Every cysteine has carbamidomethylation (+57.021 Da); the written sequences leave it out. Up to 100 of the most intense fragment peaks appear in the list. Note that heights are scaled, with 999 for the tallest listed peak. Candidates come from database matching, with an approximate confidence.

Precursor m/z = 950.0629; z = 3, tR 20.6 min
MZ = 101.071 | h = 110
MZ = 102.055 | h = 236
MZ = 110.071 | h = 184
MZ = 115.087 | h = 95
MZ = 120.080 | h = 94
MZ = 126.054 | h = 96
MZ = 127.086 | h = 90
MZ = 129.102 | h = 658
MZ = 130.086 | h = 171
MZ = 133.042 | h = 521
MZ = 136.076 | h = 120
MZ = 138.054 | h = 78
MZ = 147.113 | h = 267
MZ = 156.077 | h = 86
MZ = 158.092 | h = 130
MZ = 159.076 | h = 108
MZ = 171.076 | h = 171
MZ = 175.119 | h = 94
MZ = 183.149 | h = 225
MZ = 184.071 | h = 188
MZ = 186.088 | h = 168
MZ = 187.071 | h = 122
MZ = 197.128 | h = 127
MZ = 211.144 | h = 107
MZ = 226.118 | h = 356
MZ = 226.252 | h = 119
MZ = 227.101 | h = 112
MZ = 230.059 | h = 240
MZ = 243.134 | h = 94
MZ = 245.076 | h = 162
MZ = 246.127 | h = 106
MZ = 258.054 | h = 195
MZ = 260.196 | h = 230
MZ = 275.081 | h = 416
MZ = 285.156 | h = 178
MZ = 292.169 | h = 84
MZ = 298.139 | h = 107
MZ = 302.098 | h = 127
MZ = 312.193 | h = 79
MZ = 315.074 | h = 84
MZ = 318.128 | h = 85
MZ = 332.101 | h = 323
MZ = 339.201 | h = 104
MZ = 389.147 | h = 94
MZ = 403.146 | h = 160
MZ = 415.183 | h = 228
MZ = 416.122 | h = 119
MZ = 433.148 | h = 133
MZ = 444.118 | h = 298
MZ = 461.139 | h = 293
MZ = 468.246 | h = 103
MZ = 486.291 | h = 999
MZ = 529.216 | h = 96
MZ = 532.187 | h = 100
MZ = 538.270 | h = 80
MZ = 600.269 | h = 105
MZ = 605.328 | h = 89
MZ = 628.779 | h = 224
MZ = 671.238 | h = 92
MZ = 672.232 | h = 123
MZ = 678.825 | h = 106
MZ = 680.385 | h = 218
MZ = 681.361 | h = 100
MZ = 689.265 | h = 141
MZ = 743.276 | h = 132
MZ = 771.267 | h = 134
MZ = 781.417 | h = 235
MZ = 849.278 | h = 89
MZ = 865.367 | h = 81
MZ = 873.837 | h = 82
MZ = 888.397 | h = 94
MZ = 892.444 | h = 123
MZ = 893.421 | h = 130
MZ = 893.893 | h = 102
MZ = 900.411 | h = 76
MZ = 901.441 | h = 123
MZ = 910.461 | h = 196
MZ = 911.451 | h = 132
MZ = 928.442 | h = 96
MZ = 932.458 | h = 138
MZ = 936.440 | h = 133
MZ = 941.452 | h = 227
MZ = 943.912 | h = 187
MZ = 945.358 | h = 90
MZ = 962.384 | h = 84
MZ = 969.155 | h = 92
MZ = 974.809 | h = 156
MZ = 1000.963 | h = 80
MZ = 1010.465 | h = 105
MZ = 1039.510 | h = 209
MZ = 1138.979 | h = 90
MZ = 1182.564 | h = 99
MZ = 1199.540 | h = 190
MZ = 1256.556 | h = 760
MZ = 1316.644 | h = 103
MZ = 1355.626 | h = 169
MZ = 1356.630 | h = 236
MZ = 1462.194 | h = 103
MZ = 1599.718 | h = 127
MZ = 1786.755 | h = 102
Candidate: CNGELDCITGEDEVGCEETGHPEIK
Est. probability: 99%
Residues the ladder does not order: C1-N2, L5-D6, T9-E11, D12-E13, G20-H21, P22-E23
Ion assignments: 147.11 is y1 | 260.20 is y2 | 486.29 is y4 | 680.39 is y6 | 781.42 is y7 | 910.46 is y8 | 1039.51 is y9 | 1199.54 is y10 | 600.27 is y10^2+ | 1256.56 is y11 | 628.78 is y11^2+ | 1355.63 is y12 | 1599.72 is y14 | 943.91 is y17^2+ | 275.08 is b2 | 332.10 is b3 | 461.14 is b4 | 689.27 is b6 | 849.28 is b7 | 962.38 is b8 | 129.10 is y1-H2O | 130.09 is y1-NH3 | 892.44 is y8-H2O | 893.42 is y8-NH3 | 258.05 is b2-NH3 | 315.07 is b3-NH3 | 444.12 is b4-NH3 | 671.24 is b6-H2O | 672.23 is b6-NH3 | 945.36 is b8-NH3 | 133.04 is a1 | 433.15 is a4 | 159.08 is int TG | 187.07 is int GE | 227.10 is int PE | 243.13 is int EL | 245.08 is int ED | 302.10 is int GED | 389.15 is int LDC | 403.15 is int TGED | 415.18 is int GELD | 102.06 is imm(E) | 110.07 is imm(H) | 1356.63 is y12 isotope

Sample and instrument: Digested with trypsin. The instrument used was Orbitrap Exploris 480.